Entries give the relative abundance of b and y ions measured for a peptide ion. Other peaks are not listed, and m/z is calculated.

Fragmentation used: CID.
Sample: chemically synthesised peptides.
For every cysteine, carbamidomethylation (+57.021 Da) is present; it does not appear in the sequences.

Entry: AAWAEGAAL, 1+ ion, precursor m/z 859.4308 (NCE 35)
400.198 2 b4
460.240 4 y5
529.241 4 b5
531.277 3 y6
586.262 7 b6
657.299 50 b7
717.357 7 y7
728.336 100 b8
788.394 1 y8

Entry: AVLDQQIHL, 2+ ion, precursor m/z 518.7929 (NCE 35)
171.113 14 b2
255.655 4 y4++
269.161 13 y2
284.197 8 b3
319.685 1 y5++
382.245 8 y3
399.224 6 b4
433.740 100 y7++
453.246 18 b8++
483.274 6 y8++
510.303 23 y4
527.282 2 b5
638.362 14 y5
655.341 5 b6
753.389 36 y6
768.425 9 b7
866.473 56 y7
905.484 3 b8

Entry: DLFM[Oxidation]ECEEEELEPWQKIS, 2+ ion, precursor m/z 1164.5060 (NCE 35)
347.229 3 y3
376.187 1 b3
475.287 5 y4
523.222 4 b4
565.298 2 y9++
652.265 4 b5
661.367 4 y5
694.341 1 y11++
758.420 90 y6
812.295 6 b6
838.877 4 y13++
887.462 19 y7
903.399 5 y14++
941.338 7 b7
976.916 7 y15++
1000.546 11 y8
1050.450 15 y16++
1055.443 20 b16++
1070.380 13 b8
1106.992 13 y17++
1111.985 100 b17++
1129.589 21 y9
1199.423 11 b9
1258.631 7 y10
1328.466 18 b10
1387.674 8 y11
1441.550 27 b11
1516.717 4 y12
1570.592 95 b12
1676.747 4 y13
1805.790 2 y14
1853.724 5 b14
1981.783 6 b15

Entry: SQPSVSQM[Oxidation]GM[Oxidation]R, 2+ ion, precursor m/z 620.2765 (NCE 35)
216.098 4 b2
499.251 1 b5
512.731 100 y9++
654.270 1 y5
741.302 6 y6
840.370 1 y7
1024.455 17 y9

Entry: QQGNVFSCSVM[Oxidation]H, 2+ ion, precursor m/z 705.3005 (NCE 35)
257.124 3 b2
303.112 6 y2
402.181 5 y3
428.189 2 b4
489.213 15 y4
491.710 2 y8++
527.257 6 b5
548.731 3 y9++
577.242 8 y10++
641.271 8 y11++
649.243 21 y5
674.326 10 b6
736.275 66 y6
761.358 2 b7
883.344 100 y7
921.388 3 b8
982.412 16 y8
1008.420 2 b9
1096.455 3 y9
1107.489 2 b10
1153.476 16 y10
1254.524 6 b11

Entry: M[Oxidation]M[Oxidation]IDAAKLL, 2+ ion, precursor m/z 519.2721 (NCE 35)
222.663 1 y4++
245.186 38 y2
295.078 26 b2
315.695 3 y6++
373.281 32 y3
397.183 17 b7++
408.162 23 b3
444.318 73 y4
445.754 40 y8++
453.725 100 b8++
523.189 1 b4
594.226 12 b5
630.382 50 y6
665.263 47 b6
743.466 43 y7
793.358 90 b7
890.502 5 y8
906.442 10 b8

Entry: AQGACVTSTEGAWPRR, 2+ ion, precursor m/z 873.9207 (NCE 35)
328.162 4 b4
428.273 9 y3
580.794 9 y10++
587.261 4 b6
614.352 13 y4
630.328 13 y11++
685.389 4 y5
688.308 4 b7
710.344 17 y12++
742.411 100 y6
745.862 17 y13++
774.373 57 y14++
775.340 9 b8
786.865 4 b15++
838.402 22 y15++
972.501 4 y8
1005.431 9 b10
1059.533 13 y9
1062.452 4 b11
1133.489 4 b12
1160.581 13 y10
1572.722 43 b15

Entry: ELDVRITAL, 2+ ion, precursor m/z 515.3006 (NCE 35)
203.139 100 y2
243.134 19 b2
304.187 33 y3
358.161 5 b3
394.237 10 y7++
414.235 10 b7++
417.271 33 y4
449.753 100 b8++
450.779 29 y8++
457.229 10 b4
573.372 100 y5
613.330 10 b5
672.440 19 y6
726.414 14 b6
787.467 67 y7
827.462 52 b7
898.499 33 b8

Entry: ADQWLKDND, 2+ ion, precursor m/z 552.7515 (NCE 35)
187.071 6 b2
248.088 6 y2
315.130 38 b3
363.115 16 y3
429.211 9 b7++
459.719 44 y7++
486.233 69 b8++
491.210 100 y4
501.209 53 b4
517.233 12 y8++
604.294 78 y5
614.293 75 b5
742.388 16 b6
790.373 88 y6
857.415 16 b7
918.432 6 y7
971.458 9 b8

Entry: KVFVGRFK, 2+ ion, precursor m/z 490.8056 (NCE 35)
228.171 10 b2
294.181 2 y2
375.239 5 b3
377.224 13 y6++
417.753 7 b7++
426.758 93 y7++
450.282 2 y3
474.307 9 b4
507.304 25 y4
606.372 23 y5
687.430 3 b6
753.441 100 y6
834.498 7 b7
852.509 57 y7

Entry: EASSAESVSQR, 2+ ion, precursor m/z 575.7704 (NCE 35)
175.119 8 y1
201.087 8 b2
288.119 5 b3
303.178 11 y2
375.151 4 b4
390.210 100 y3
432.215 5 y8++
446.188 10 b5
475.731 21 y9++
489.278 25 y4
511.249 3 y10++
662.263 2 b7
705.353 55 y6
761.331 10 b8
776.390 18 y7
848.363 3 b9
863.422 8 y8
950.454 10 y9
976.422 2 b10

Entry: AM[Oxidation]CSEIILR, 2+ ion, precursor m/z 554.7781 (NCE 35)
175.119 5 y1
219.080 17 b2
288.203 21 y2
379.110 10 b3
401.287 27 y3
445.742 6 y7++
466.142 3 b4
514.371 20 y4
519.260 22 y8++
595.185 6 b5
643.414 13 y5
708.269 11 b6
730.446 33 y6
821.353 13 b7
890.476 100 y7
934.437 10 b8